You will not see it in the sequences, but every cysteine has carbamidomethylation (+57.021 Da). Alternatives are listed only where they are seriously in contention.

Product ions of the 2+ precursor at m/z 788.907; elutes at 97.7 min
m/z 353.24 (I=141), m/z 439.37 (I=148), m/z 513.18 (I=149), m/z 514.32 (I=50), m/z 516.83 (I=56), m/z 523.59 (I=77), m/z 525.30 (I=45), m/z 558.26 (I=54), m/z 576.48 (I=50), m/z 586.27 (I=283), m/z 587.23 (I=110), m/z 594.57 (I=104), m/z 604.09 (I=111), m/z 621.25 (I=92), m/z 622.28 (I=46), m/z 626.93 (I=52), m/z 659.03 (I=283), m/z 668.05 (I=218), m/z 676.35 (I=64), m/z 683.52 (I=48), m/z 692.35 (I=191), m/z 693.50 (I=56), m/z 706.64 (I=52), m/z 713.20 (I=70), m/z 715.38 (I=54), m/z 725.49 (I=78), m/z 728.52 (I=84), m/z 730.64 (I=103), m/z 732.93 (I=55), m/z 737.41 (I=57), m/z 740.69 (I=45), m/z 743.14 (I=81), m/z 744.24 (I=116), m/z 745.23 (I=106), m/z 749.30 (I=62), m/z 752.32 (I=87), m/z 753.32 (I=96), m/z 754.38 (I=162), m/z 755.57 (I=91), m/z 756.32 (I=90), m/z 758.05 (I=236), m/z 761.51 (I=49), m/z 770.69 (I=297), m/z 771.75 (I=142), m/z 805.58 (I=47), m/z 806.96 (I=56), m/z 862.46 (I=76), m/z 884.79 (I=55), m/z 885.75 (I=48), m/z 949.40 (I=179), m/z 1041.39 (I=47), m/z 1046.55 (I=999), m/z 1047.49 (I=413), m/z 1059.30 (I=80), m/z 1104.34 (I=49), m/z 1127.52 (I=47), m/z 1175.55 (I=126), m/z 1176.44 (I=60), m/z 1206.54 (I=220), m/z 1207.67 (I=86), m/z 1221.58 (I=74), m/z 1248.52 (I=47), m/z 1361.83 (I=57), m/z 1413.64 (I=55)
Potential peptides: {"EIQCPSGLAFDVIK": 0.99}
Mods: only the fixed ones | Chemical formula: C70H113N17O22S | Theoretical neutral mass: 1575.7967 Da | Matched intensity: 41% | Bonds covered: 7 of 13 | From protein: Helmsman (verm, Q06RG9) | Neutral mass: 1575.799 Da
Fragment ions: {"621.25": "y5", "692.35": "y6", "862.46": "y8", "949.40": "y9", "1046.55": "y10", "1206.54": "y11", "668.05": "y12(2+)", "353.24": "b3-H2O", "513.18": "b4-H2O", "1413.64": "b13-NH3", "744.24": "a7", "514.32": "b4-H2O+i", "622.28": "y5+i", "693.50": "y6+i", "1047.49": "y10+i", "1207.67": "y11+i"}

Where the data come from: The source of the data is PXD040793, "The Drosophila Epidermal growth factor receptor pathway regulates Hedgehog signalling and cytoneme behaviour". The sample was prepared from Drosophila melanogaster. Conditions of this sample: material: whole larvae; genotype: act-Gal4, Gal80ts > UAS-Ihog-RFP; treatment: RFP-Trap pull-down of Ihog-RFP; time: 18 h transgene expression; extract: RFP-Trap immunoprecipitate. Proteins were digested with trypsin. Note that the data were acquired on LTQ Orbitrap Velos with CID fragmentation. Expect fragment mass errors of up to 0.5 m/z.